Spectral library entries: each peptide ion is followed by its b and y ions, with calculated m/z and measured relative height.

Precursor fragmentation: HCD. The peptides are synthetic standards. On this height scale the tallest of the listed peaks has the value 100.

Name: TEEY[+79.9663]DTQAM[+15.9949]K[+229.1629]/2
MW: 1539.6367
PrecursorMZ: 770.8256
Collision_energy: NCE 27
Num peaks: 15
231.098 42 b2
360.140 31 b3
376.276 72 y1
523.311 72 y2
594.348 100 y3
603.170 28 b4
655.781 30 y8^2
718.197 29 b5
722.407 45 y4
819.244 18 b6
823.455 41 y5
938.481 33 y6
947.303 9 b7
1018.340 12 b8
1181.511 17 y7

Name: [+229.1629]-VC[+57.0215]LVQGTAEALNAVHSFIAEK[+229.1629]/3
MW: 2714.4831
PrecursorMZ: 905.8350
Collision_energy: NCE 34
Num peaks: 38
329.239 16 b1
376.276 41 y1
489.269 10 b2
505.318 33 y2
530.803 63 y7^2
576.355 75 y3
580.337 6 y8^2
602.353 18 b3
615.856 8 y9^2
672.877 10 y10^2
689.440 45 y4
701.422 49 b4
764.938 8 y12^2
829.480 37 b5
836.508 57 y5
886.502 8 b6
896.982 37 b15^2
923.540 100 y6
940.499 27 b16^2
944.012 6 y16^2
987.549 22 b7
1014.033 6 b17^2
1057.576 8 y18^2
1058.587 16 b8
1060.599 96 y7
1070.575 8 b18^2
1106.093 6 b19^2
1159.667 22 y8
1170.615 8 b20^2
1187.629 18 b9
1230.704 10 y9
1258.666 31 b10
1344.747 16 y10
1371.750 18 b11
1457.831 6 y11
1485.793 12 b12
1556.830 14 b13
1655.899 20 b14

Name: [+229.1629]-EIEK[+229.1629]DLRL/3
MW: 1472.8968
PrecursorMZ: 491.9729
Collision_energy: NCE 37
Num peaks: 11
132.102 1 y1
288.203 30 y2
359.213 4 b1
401.287 42 y3
472.297 5 b2
479.802 4 b4^2
501.811 4 y6^2
537.316 100 b5^2
558.353 2 y7^2
593.858 6 b6^2
601.339 3 b3

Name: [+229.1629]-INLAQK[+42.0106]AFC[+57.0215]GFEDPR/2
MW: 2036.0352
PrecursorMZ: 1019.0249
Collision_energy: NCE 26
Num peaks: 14
175.119 3 y1
272.172 100 y2
343.254 4 b1
457.297 2 b2
570.381 4 b3
641.418 3 b4
720.331 1 y6
769.477 3 b5
939.582 3 b6
1010.620 5 b7
1098.467 1 y9
1157.688 2 b8
1467.669 1 y12
1765.878 8 b13

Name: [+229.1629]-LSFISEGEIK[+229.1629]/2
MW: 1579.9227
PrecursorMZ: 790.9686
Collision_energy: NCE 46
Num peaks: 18
343.254 63 b1
376.276 52 y1
430.286 100 b2
446.253 2 y6^2
489.360 30 y2
577.355 65 b3
618.402 7 y3
675.424 20 y4
690.439 24 b4
777.471 14 b5
804.466 7 y5
891.498 15 y6
906.513 8 b6
963.535 9 b7
1004.583 3 y7
1092.578 8 b8
1151.651 2 y8
1238.683 3 y9